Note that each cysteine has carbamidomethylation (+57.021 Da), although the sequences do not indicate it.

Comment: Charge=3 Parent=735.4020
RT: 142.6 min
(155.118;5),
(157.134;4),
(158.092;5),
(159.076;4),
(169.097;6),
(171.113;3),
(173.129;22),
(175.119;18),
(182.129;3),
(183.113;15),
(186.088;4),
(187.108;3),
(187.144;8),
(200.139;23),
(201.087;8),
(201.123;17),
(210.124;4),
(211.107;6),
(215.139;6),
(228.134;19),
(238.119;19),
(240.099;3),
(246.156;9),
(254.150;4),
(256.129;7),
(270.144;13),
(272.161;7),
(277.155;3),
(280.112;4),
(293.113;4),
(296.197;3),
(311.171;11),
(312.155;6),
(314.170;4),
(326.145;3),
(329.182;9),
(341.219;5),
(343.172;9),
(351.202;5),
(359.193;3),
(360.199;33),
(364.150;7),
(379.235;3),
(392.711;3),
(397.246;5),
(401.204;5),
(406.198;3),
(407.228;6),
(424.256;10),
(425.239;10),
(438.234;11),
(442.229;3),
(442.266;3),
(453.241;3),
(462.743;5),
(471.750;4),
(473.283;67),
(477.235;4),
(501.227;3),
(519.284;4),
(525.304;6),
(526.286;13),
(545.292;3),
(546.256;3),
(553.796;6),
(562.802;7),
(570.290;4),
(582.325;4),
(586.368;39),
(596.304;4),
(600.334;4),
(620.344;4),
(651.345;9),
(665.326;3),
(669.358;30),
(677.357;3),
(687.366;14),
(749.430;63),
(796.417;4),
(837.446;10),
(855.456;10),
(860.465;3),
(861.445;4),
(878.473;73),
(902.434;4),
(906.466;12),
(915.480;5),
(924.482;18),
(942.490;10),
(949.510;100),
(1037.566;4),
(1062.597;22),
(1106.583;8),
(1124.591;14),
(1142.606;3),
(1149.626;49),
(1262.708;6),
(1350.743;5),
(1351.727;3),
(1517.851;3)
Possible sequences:
#1 QVTITGSPASISLAEYLINAR [firm]
Elemental formula: C97H162N26O32 | Calculated monoisotopic mass: 2203.1848 Da | Bonds covered: 17 of 20 | Measured neutral mass: 2203.184 Da | Residues whose order the peaks leave open: Q1-V2, T5-G6, P8-A9
Assignments: 949.510 is y8, 878.473 is y7, 473.283 is y4, 749.430 is y6, 1149.626 is y10, 586.368 is y5, 360.199 is y3, 669.358 is b7-18, 200.139 is a2, 173.129 is internal VT-28, 1062.597 is y9, 228.134 is b2, 238.119 is internal SPA-18, 175.119 is y1, 924.482 is b10-18, 201.123 is internal VT, 183.113 is internal VT-18, 1124.591 is b12-18, 687.366 is b7, 526.286 is b5-17, 311.171 is b3-18, 424.256 is b4-18, 837.446 is b9-18, 425.239 is b4-17, 942.490 is b10, 855.456 is b9, 329.182 is b3, 343.172 is y3-17, 246.156 is y2, 201.087 is internal AE, 187.144 is internal TI-28, 364.150 is internal AEY, 256.129 is internal SPA, 272.161 is internal ITG, 215.139 is internal TI, 1262.708 is y11, 525.304 is b5-18, 211.107 is b2-17, 169.097 is internal PA, 312.155 is b3-17, 341.219 is internal LIN, 401.204 is internal SLAE, 158.092 is y1-17, 477.235 is internal LAEY, 210.124 is b2-18, 861.445 is y7-17, 159.076 is internal TG, 1037.566 is b11-18, 186.088 is internal NA, 314.170 is internal LAE, 293.113 is internal EY, 582.325 is b6-18, 519.284 is internal EYLI, 254.150 is internal ITG-18, 600.334 is b6, 277.155 is internal YL, 359.193 is internal ITGS, 406.198 is internal EYL, 1142.606 is b12, 442.266 is b4, 860.465 is y7-18

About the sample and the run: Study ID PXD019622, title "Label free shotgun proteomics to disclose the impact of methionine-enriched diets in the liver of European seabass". Origin (species): Dicentrarchus labrax. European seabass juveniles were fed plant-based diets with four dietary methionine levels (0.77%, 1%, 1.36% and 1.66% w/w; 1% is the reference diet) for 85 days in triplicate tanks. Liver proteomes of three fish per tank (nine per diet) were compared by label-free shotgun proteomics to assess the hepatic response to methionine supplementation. Conditions of this sample: material: liver; time: 85 days of feeding. For digestion, trypsin was used. These spectra were measured on Q Exactive.